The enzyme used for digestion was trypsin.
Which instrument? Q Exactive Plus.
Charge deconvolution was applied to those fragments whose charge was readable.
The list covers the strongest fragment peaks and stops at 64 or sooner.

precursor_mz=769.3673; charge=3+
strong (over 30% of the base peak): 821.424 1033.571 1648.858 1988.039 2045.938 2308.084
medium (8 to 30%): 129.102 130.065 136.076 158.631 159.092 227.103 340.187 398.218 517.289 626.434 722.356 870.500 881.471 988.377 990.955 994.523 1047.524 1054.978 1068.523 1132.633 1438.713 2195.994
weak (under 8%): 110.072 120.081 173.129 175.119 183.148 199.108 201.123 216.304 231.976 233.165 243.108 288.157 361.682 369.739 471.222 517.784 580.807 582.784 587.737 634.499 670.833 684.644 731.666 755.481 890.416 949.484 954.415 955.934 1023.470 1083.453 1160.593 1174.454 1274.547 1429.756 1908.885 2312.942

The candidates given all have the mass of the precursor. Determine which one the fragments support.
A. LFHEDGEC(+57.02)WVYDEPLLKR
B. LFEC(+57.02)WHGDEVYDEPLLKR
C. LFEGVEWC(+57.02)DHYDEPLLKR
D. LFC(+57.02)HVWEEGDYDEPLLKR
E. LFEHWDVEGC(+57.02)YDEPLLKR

(A)

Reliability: high
Fragment matches: 175.119 is y1, 626.434 is y5, 755.481 is y6, 870.500 is y7, 1033.571 is y8, 517.289 is y8(2+), 1132.633 is y9, 890.416 is y14(2+), 1908.885 is y15, 2045.938 is y16, 1023.470 is y16(2+), 398.218 is b3, 988.377 is b8, 1174.454 is b9, 587.737 is b9(2+), 233.165 is a2, 340.187 is internal-EPL, 110.072 is immonium H, 120.081 is immonium F, 136.076 is immonium Y, 159.092 is immonium W